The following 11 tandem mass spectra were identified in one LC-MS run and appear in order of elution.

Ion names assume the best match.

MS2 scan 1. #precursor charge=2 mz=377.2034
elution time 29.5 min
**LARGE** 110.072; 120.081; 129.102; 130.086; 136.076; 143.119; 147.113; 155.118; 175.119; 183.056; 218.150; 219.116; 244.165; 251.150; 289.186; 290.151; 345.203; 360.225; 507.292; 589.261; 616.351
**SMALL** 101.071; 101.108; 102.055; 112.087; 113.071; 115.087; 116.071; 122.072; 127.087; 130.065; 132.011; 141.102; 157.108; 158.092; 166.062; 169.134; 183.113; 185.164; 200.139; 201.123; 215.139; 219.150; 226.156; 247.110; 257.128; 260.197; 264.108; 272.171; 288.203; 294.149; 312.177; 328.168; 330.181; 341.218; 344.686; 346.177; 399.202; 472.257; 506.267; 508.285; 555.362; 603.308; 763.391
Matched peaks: 147.11 y1 +K; 218.15 y2 +A; 289.19 y3 +A; 360.23 y4 +A; 507.29 y5 +F; 247.11 b2 +M(+15.99)V; 129.10 y1-H2O; 130.09 y1-NH3; 200.14 y2-H2O; 201.12 y2-NH3; 183.11 b2-CH4SO; 330.18 b3-CH4SO; 472.26 b5-CH4SO; 219.12 a2; 345.20 precursor-CH4SO++; 290.15 internal FAA; 101.11 immonium K; 120.08 immonium F
Putative peptide: M(+15.99)VFAAAK
Conf.: 99%

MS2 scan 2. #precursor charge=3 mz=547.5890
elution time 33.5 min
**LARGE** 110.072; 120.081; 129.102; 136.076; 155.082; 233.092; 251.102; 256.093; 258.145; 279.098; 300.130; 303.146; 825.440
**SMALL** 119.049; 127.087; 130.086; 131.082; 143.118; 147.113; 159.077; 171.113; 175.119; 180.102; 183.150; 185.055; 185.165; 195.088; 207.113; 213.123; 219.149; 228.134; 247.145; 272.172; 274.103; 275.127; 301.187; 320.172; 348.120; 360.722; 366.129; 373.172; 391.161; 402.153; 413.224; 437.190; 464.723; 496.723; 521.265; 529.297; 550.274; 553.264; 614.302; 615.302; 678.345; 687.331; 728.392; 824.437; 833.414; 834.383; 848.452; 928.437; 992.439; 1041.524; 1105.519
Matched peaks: 300.13 y3 +HGS; 437.19 y4 +H; 550.27 y5 +L; 687.33 y6 +H; 992.44 y9 +GTM(+15.99); 496.72 y9++; 1105.52 y10 +L; 553.26 y10++; 279.10 b2 +YD; 366.13 b3 +S; 928.44 y9-CH4SO; 464.72 y9-CH4SO++; 1041.52 y10-CH4SO; 521.27 y10-CH4SO++; 348.12 b3-H2O; 251.10 a2; 131.08 internal SA-CO; 143.12 internal AV-CO; 159.08 internal SA; 171.11 internal AV; 195.09 internal HG; 256.09 internal DSA-H2O; 258.15 internal SAV; 274.10 internal DSA; 275.13 internal HH; 373.17 internal DSAV; 110.07 immonium H; 136.08 immonium Y
Putative peptide: YDSAVLGTM(+15.99)HLHHGS
Conf.: 99%

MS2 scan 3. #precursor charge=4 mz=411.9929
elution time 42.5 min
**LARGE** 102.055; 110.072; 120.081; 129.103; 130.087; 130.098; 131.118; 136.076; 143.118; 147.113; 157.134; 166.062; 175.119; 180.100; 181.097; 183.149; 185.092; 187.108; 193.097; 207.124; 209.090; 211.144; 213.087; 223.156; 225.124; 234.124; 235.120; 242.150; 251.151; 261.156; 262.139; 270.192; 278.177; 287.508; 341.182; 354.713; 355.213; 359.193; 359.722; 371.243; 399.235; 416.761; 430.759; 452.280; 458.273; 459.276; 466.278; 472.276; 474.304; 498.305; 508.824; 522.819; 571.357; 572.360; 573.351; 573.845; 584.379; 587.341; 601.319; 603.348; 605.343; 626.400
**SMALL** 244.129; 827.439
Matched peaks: 147.11 y1 +K; 262.14 y2 +D; 359.19 y3 +P; 180.10 y3++; 472.28 y4 +L; 601.32 y5 +E; 270.19 b2 +RL; 399.24 b3 +E; 498.31 b4 +V; 626.40 b5 +K; 430.76 b7++ +PH; 287.51 b7+++; 466.28 b8++ +A; 522.82 b9++ +L; 587.34 b10++ +E; 129.10 y1-H2O; 130.09 y1-NH3; 244.13 y2-H2O; 341.18 y3-H2O; 371.24 a3; 183.15 internal LP-CO; 185.09 internal PD-CO; 207.12 internal PH-CO; 211.14 internal LP; 213.09 internal PD; 235.12 internal PH; 102.06 immonium E; 110.07 immonium H
Putative peptide: RLEVKPHALELPDK
Conf.: 99%

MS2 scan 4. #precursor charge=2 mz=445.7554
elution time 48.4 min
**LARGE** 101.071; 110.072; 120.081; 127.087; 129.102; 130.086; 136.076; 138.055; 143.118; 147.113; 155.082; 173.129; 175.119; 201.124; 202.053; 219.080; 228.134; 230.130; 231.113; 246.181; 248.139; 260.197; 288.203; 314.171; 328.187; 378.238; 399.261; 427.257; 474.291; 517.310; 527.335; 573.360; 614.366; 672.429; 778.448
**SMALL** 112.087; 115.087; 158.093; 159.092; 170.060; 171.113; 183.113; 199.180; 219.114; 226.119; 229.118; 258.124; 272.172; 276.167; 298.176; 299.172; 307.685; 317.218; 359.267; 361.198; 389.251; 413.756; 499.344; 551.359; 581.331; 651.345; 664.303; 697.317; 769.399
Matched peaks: 147.11 y1 +K; 246.18 y2 +V; 359.27 y3 +L; 474.29 y4 +D; 573.36 y5 +V; 672.43 y6 +V; 219.08 b2 +AM(+15.99); 129.10 y1-H2O; 130.09 y1-NH3; 155.08 b2-CH4SO; 581.33 b6-CH4SO; 413.76 precursor-CH4SO++
Putative peptide: AM(+15.99)VVDLVK
Conf.: 99%

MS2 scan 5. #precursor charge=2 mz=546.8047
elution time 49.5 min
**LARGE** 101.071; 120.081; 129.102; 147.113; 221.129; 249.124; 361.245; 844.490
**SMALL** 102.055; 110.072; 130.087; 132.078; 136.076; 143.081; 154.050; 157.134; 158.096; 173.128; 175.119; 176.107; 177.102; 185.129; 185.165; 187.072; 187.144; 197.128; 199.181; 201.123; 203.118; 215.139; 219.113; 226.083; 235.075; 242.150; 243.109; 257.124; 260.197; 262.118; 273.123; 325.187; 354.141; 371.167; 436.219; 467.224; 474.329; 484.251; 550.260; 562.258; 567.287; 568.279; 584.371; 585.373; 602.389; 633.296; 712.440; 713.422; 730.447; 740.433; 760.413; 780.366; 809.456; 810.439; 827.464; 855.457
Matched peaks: 147.11 y1 +K; 260.20 y2 +L; 361.25 y3 +T; 474.33 y4 +L; 602.39 y5 +Q; 730.45 y6 +Q; 844.49 y7 +N; 249.12 b2 +TF; 129.10 y1-H2O; 130.09 y1-NH3; 712.44 y6-H2O; 713.42 y6-NH3; 827.46 y7-NH3; 221.13 a2; 187.14 internal LT-CO; 197.13 internal LT-H2O; 215.14 internal LT; 242.15 internal QL; 243.11 internal NQ; 257.12 internal QQ; 262.12 internal FN; 371.17 internal NQQ; 484.25 internal NQQL; 101.07 immonium Q; 120.08 immonium F
Putative peptide: TFNQQLTLK
Conf.: 90%

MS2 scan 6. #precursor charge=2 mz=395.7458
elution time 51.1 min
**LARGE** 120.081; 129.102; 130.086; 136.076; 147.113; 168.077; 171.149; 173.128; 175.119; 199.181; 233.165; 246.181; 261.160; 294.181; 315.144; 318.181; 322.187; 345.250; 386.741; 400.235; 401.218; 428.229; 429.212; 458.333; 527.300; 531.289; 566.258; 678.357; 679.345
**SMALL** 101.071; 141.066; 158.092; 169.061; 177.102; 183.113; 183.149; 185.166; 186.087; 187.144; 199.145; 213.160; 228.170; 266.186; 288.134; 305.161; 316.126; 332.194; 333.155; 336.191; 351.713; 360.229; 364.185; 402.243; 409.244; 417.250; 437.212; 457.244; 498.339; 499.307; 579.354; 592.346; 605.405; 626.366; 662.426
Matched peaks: 147.11 y1 +K; 246.18 y2 +V; 345.25 y3 +V; 458.33 y4 +I; 605.41 y5 +F; 662.43 y6 +G; 186.09 b2 +QG; 333.16 b3 +F; 129.10 y1-H2O; 130.09 y1-NH3; 228.17 y2-H2O; 168.08 b2-H2O; 169.06 b2-NH3; 315.14 b3-H2O; 316.13 b3-NH3; 428.23 b4-H2O; 429.21 b4-NH3; 527.30 b5-H2O; 626.37 b6-H2O; 101.07 a1; 158.09 a2; 305.16 a3; 386.74 precursor-H2O++; 171.15 internal VV-CO; 185.17 internal IV-CO; 199.15 internal VV; 213.16 internal IV; 233.17 internal FI-CO; 261.16 internal FI; 318.18 internal GFI; 360.23 internal FIV; 417.25 internal GFIV; 120.08 immonium F
Putative peptide: QGFIVVK
Conf.: 99%

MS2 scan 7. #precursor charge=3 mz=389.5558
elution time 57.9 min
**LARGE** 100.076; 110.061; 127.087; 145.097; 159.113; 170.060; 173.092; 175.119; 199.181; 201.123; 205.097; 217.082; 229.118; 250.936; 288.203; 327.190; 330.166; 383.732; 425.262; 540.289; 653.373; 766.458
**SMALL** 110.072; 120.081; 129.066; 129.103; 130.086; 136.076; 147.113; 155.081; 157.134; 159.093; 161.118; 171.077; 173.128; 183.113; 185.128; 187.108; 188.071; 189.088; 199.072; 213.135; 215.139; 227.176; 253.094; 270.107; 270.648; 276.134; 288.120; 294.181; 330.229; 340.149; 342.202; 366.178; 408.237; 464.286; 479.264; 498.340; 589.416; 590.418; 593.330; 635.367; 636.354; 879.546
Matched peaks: 175.12 y1 +R; 288.20 y2 +I; 425.26 y3 +H; 213.14 y3++; 540.29 y4 +D; 270.65 y4++; 653.37 y5 +L; 327.19 y5++; 766.46 y6 +I; 383.73 y6++; 879.55 y7 +L; 173.09 b2 +AT; 288.12 b3 +D; 408.24 y3-NH3; 635.37 y5-H2O; 155.08 b2-H2O; 270.11 b3-H2O; 145.10 a2; 189.09 internal TD-CO; 199.07 internal TD-H2O; 199.18 internal LI-CO; 201.12 internal DL-CO; 217.08 internal TD; 227.18 internal LI; 229.12 internal DL; 253.09 internal DH; 330.17 internal TDL; 342.20 internal DLI; 366.18 internal LDH; 479.26 internal ILDH; 110.07 immonium H
Putative peptide: ATDLILDHIR
Conf.: 99%

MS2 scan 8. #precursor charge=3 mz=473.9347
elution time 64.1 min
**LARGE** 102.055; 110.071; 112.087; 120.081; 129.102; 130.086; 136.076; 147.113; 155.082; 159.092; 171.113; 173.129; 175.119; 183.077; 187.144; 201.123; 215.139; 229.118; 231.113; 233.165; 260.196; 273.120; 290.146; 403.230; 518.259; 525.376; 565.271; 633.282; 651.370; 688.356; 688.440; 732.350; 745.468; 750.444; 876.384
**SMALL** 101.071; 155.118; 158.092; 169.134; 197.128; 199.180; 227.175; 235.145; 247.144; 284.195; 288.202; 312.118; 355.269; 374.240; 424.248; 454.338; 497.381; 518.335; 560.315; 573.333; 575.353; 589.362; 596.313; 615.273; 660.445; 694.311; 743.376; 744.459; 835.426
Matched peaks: 175.12 y1 +R; 290.15 y2 +D; 403.23 y3 +L; 518.26 y4 +D; 633.28 y5 +D; 732.35 y6 +V; 355.27 b3 +KLI; 454.34 b4 +V; 525.38 b5 +A; 688.44 b6 +Y; 158.09 y1-NH3; 273.12 y2-NH3; 615.27 y5-H2O; 169.13 b3-H2O++; 497.38 a5; 660.45 a6; 171.11 internal VA; 199.18 internal LI-CO; 201.12 internal DL-CO; 227.18 internal LI; 229.12 internal DL; 284.20 internal IVA; 112.09 immonium R-NH3; 136.08 immonium Y
Putative peptide: KLIVAYVDDLDR
Conf.: 99%

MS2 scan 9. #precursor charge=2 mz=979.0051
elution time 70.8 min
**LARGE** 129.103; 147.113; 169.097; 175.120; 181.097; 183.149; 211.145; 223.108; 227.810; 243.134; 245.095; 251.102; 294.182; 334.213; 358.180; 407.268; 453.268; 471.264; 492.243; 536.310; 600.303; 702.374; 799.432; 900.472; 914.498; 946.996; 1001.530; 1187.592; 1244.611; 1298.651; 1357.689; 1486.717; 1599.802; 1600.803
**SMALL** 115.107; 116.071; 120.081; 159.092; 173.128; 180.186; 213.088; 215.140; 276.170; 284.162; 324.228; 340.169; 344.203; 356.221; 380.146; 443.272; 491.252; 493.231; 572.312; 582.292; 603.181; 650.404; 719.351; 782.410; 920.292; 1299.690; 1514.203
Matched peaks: 175.12 y1 +R; 492.24 y4 +STE; 702.37 y6 +PL; 799.43 y7 +P; 900.47 y8 +T; 1001.53 y9 +T; 1187.59 y11 +GE; 1244.61 y12 +G; 1357.69 y13 +L; 1486.72 y14 +E; 1599.80 y15 +L; 245.10 b2 +M(+15.99)P; 358.18 b3 +L; 471.26 b4 +L; 600.30 b5 +E; 782.41 y7-NH3; 181.10 b2-CH4SO; 294.18 b3-CH4SO; 340.17 b3-H2O; 407.27 b4-CH4SO; 536.31 b5-CH4SO; 582.29 b5-H2O; 443.27 a4; 572.31 a5; 947.00 precursor-CH4SO++; 183.15 internal PL-CO; 211.15 internal PL; 215.14 internal LE-CO; 243.13 internal LE; 324.23 internal PLL; 356.22 internal LLE; 453.27 internal PLLE; 1600.80 y15 M+1
Putative peptide: M(+15.99)PLLELGGETTPPLSTER
Conf.: 99%

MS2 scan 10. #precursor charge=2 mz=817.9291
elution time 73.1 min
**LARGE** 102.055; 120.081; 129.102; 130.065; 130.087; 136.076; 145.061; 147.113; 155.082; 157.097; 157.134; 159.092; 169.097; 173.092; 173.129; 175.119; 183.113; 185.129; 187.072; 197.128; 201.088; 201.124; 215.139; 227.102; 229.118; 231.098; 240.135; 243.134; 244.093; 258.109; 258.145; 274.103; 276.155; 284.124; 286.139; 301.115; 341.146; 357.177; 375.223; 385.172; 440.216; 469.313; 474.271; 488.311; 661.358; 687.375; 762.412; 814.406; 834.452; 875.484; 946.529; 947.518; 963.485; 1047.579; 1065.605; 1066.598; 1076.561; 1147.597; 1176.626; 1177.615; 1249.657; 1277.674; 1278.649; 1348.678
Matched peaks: 175.12 y1 +R; 687.38 y7; 834.45 y8 +F; 963.49 y9 +E; 1076.56 y10 +L; 1147.60 y11 +A; 145.06 b2 +SG; 274.10 b3 +E; 102.06 immonium E; 120.08 immonium F
Putative peptide: SGELTALEFSASPGLR
Conf.: 90%

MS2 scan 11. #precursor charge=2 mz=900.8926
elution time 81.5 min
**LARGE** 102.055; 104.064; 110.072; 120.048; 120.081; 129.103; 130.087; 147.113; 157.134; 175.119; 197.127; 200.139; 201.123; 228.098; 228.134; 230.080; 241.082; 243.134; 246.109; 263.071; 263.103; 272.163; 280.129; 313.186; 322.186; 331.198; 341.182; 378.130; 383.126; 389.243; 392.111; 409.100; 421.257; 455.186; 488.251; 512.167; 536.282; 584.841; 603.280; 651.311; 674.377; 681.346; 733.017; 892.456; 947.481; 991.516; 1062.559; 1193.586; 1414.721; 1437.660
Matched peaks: 175.12 y1 +R; 322.19 y2 +F; 421.26 y3 +V; 536.28 y4 +D; 651.31 y5 +D; 892.46 y7 +QL; 991.52 y8 +V; 1062.56 y9 +A; 1193.59 y10 +M; 1437.66 y12 +DE; 392.11 internal EM(+15.99)D; 102.06 immonium E; 120.08 immonium F
Putative peptide: SEM(+15.99)DEMAVQLDDVFR
Conf.: 99%

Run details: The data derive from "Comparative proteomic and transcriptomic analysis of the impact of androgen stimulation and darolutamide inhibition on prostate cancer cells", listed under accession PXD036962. Taxon: Homo sapiens. Androgen-sensitive VCaP prostate cancer cells were stimulated with the synthetic androgen R1881 and treated with the AR antagonist darolutamide, and profiled by label-free proteomics at two time points. The study compares protein responses with transcript responses to androgen stimulation and AR inhibition. Experimental condition: strain: VCaP; material: prostate cancer cell line. The enzyme used for digestion was trypsin. Instrument: Q Exactive Plus (fragmentation by HCD).